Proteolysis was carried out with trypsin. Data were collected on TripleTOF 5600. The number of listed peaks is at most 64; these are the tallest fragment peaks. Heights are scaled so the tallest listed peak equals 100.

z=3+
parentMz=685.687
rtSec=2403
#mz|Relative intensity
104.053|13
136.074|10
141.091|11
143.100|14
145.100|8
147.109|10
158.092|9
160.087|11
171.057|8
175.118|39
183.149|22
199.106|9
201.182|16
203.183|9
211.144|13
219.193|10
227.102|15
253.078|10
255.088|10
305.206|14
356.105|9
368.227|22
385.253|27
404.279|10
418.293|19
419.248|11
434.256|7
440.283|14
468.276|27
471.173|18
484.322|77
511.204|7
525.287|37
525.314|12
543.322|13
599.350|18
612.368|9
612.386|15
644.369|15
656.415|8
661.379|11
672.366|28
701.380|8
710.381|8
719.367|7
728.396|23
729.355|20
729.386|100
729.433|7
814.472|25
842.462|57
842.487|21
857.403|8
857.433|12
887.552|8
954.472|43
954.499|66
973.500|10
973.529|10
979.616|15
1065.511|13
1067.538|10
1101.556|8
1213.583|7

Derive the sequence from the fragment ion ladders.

Precursor: m/z 685.687; charge: 3+; neutral mass: 2054.039 Da.

Beginning at water plus a proton (19.018), read the y ions from the C-terminus:
y1 175.118: +156.100 = R
y3 385.253: +210.135 = maybe L/I + P; order not shown
y4 484.322: +99.069 = V
y5 599.350: +115.028 = D
y6 728.396: +129.046 = E
y7 857.433: +129.037 = E
y8 954.499: +97.066 = P
y10 1213.583: +259.084 = maybe C(+57.02) + V, or M + Q; order not shown
From the last y ion up to MH+: 841.46 = an open gap

b ions, from the N-terminus, starting at a proton (1.007):
b1 468.276: +467.269 = Y with the terminal +304.21
b2 525.287: +57.011 = G
b3 672.366: +147.079 = F
b4 729.386: +57.020 = G
b5 842.462: +113.076 = L/I
b6 973.500: +131.038 = M
b7 1101.556: +128.056 = Q

That gives (+304.21)-YGFGLMQPEEDV<210.135>R; these steps do not settle the rest. Each L may be isoleucine.

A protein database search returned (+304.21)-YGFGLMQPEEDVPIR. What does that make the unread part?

PI accounts for the 210.135 gap (calc. 210.137).
The whole peptide comes to 2054.045 Da, against 2054.039 measured.

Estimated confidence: confident
Matched peaks: 175.118 -> y1+ +R, 385.253 -> y3+ +PI, 484.322 -> y4+ +V, 599.350 -> y5+ +D, 728.396 -> y6+ +E, 857.433 -> y7+ +E, 954.499 -> y8+ +P, 1213.583 -> y10+ +MQ, 468.276 -> b1+ +(+304.21)-Y, 525.287 -> b2+ +G, 672.366 -> b3+ +F, 729.386 -> b4+ +G, 842.462 -> b5+ +L, 973.500 -> b6+ +M, 1101.556 -> b7+ +Q, 158.092 -> y1-NH3+, 368.227 -> y3-NH3+, 710.381 -> y6-H2O+, 1065.511 -> y9-NH3+, 440.283 -> a1+, 644.369 -> a3+, 814.472 -> a5+, 183.149 -> internal PI-CO, 199.106 -> internal PE-CO, 211.144 -> internal PI, 227.102 -> internal PE, 471.173 -> internal PEED, 104.053 -> imm. M, 136.074 -> imm. Y